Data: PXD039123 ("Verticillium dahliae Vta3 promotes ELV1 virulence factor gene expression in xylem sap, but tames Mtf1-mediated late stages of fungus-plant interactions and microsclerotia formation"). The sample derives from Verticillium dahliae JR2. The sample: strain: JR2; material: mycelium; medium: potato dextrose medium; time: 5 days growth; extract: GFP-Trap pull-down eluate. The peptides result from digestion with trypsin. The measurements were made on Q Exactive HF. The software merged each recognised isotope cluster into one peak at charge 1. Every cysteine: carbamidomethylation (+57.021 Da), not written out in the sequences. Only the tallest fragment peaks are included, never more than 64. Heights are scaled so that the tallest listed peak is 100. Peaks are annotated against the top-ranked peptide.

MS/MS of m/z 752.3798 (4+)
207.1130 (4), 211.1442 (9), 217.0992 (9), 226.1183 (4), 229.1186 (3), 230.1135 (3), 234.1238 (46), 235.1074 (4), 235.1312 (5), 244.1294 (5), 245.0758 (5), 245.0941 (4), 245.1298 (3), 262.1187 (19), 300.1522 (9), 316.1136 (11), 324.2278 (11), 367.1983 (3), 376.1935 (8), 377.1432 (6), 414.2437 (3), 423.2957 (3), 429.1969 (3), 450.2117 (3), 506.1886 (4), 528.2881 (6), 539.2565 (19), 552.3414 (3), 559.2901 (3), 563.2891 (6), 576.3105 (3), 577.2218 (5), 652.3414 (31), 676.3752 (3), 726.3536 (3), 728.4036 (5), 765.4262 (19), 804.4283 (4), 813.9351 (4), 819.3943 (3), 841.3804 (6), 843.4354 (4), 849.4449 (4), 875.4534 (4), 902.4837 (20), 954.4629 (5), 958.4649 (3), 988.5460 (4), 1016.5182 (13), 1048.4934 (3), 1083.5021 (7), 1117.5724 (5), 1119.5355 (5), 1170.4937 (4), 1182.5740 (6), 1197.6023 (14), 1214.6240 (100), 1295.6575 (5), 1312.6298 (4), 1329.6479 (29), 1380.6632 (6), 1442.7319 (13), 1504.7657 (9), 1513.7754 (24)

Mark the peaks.
ID internal 229.1186; TQ internal 230.1135; a2 234.1238; DK internal 244.1294; DE internal 245.0758; b2-NH3 245.0941; b2 262.1187; AID internal 300.1522; DEA internal 316.1136; y3 376.1935; b3 377.1432; DEAI internal 429.1969; PTNH internal 450.2117; b4 506.1886; y4 539.2565; y9++ 559.2901; PTNHI internal 563.2891; b5 577.2218; y5 652.3414; PTNHIL internal 676.3752; y6 765.4262; y14++ 813.9351; y15++ 849.4449; y7 902.4837; y8 1016.5182; y9 1117.5724; y10-NH3 1197.6023; y10 1214.6240; y11-NH3 1312.6298; y11 1329.6479; y12 1442.7319; y13 1513.7754

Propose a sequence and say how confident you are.
- NFDEAIDKFTQAIAIDPTNHILYSNR, 0.99

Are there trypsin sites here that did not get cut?
Yes; the enzyme missed 1, after K8.